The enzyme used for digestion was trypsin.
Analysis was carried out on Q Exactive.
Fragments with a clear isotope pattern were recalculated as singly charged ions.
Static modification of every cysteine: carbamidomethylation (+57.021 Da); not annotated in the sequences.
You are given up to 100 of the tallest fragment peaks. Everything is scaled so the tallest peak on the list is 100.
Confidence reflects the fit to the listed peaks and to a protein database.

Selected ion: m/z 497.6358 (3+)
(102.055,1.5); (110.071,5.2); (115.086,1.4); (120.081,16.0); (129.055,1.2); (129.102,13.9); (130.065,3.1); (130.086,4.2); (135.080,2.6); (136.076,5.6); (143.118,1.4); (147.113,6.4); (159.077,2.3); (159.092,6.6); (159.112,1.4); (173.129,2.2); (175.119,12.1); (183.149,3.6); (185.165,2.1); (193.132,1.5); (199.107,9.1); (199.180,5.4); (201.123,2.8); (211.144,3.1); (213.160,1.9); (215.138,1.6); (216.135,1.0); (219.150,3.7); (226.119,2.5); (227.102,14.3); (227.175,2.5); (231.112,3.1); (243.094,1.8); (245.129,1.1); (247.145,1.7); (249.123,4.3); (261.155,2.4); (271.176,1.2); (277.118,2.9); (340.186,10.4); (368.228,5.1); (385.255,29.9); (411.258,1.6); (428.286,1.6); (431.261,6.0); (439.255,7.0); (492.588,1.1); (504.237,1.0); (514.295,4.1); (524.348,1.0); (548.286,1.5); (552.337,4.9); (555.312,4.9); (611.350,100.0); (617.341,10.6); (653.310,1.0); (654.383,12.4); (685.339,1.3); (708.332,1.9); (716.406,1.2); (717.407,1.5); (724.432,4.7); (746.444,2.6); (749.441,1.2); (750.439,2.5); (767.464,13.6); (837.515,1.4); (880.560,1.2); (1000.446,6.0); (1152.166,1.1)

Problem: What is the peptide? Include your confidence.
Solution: SKPEIVLLPEPIR, 98%

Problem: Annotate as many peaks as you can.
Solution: y1 (175.119); y3 (385.255); y3²⁺ (193.132); y4 (514.295); y5 (611.350); y6 (724.432); y7 (837.515); b2 (216.135); b5 (555.312); b6 (654.383); b7 (767.464); b8 (880.560); y2-NH3 (271.176); y3-NH3 (368.228); b2-NH3 (199.107); b7-H2O (749.441); b7-NH3 (750.439); internal LP-CO (183.149); internal IV-CO (185.165); internal LL-CO (199.180); internal LP (211.144); internal IV (213.160); internal PE (227.102); internal LL (227.175); internal PEI (340.186); internal PEIV (439.255); internal PEIVL (552.337); E immonium (102.055)

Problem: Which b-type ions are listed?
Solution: b2, b5, b6, b7 and b8.

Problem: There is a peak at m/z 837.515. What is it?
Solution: The peak at m/z 837.515 is the ion y7, which here means the last 7 residues (LLPEPIR), charge 1+.